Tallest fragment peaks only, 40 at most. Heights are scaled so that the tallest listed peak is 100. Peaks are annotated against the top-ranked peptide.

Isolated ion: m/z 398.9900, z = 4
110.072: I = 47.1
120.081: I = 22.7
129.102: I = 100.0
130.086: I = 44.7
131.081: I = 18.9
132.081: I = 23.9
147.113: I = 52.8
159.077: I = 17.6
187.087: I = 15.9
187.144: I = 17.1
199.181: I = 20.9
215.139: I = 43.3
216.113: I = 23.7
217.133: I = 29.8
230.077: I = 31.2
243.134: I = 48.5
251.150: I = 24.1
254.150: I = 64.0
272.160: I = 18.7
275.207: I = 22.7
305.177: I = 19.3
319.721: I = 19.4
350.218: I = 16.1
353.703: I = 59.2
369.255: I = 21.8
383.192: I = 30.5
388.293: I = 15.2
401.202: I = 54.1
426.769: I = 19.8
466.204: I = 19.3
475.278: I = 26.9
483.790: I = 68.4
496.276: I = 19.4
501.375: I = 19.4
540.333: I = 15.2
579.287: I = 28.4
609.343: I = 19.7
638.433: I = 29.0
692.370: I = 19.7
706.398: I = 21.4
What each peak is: 110.07 = imm H, 129.10 = y1-H2O, 130.09 = y1-NH3, 131.08 = a2, 147.11 = y1, 159.08 = b2, 187.14 = internal-TI-CO, 215.14 = internal-TI, 230.08 = internal-ND, 243.13 = internal-IE, 251.15 = internal-HL, 254.15 = b3-H2O, 272.16 = b3, 275.21 = y2, 319.72 = y5 2+, 350.22 = internal-VHL, 369.26 = y6 2+, 383.19 = b4-H2O, 388.29 = y3, 401.20 = b4, 426.77 = y7 2+, 466.20 = internal-NDVH, 475.28 = y8-NH3 2+, 483.79 = y8 2+, 496.28 = b5-H2O, 501.38 = y4, 540.33 = y9 2+, 638.43 = y5
Proposed peptide: GTIEIINDVHLIKK
Probability: 0.99
Theoretical neutral mass: 1591.9297 Da; Explained intensity: 75%; Backbone bonds with an ion: 12 of 13; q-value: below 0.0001; Source protein: 60S acidic ribosomal protein P0 (NEMVEDRAFT_v1g237425, A7SQ36); Position in protein: 150-163; Precursor neutral mass: 1591.931 Da; Order not fixed by the main ion series: G1-T2

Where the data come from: The sample material stems from Nematostella vectensis. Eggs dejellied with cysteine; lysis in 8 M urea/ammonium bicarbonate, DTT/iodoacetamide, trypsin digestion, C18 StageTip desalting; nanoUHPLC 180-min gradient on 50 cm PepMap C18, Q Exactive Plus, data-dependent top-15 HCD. Proteolysis: trypsin. Fragmented using HCD.